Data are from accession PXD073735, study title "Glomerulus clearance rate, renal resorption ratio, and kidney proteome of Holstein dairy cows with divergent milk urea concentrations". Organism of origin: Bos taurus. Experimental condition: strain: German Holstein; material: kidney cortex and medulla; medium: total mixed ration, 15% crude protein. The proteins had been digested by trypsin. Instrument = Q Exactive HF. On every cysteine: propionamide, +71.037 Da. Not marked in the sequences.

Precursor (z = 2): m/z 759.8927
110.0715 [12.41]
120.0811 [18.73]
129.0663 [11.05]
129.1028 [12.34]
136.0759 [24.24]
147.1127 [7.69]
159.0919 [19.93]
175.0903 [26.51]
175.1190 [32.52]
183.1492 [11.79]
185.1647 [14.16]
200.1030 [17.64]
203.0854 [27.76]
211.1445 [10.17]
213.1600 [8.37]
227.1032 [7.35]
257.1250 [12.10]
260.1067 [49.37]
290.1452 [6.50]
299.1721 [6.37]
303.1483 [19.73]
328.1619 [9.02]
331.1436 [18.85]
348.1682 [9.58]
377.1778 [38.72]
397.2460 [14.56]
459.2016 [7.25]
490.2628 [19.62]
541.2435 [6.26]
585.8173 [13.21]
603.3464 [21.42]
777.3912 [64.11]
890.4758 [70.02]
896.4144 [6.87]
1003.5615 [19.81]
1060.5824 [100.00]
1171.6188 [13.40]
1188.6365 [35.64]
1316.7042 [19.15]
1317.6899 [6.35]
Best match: MAGAQGLLCLLSDR 99%
Calculated mass: 1517.7694 Da
Precursor error: +0.9 ppm
Explained intensity: 78%
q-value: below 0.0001
Taxon: Bos taurus
Order taken from the database: M1-A2
Fragment ions:
- 175.1190: y1 +R
- 290.1452: y2 +D
- 377.1778: y3 +S
- 490.2628: y4 +L
- 603.3464: y5 +L
- 777.3912: y6 +C
- 890.4758: y7 +L
- 1003.5615: y8 +L
- 1060.5824: y9 +G
- 1188.6365: y10 +Q
- 1316.7042: y12 +GA
- 203.0854: b2 +MA
- 260.1067: b3 +G
- 331.1436: b4 +A
- 459.2016: b5 +Q
- 1171.6188: y10-NH3
- 585.8173: y10-H2O++
- 175.0903: a2
- 303.1483: a4
- 129.0663: internal AG
- 200.1030: internal AQ
- 257.1250: internal GAQ
- 299.1721: internal QGL
- 328.1619: internal AGAQ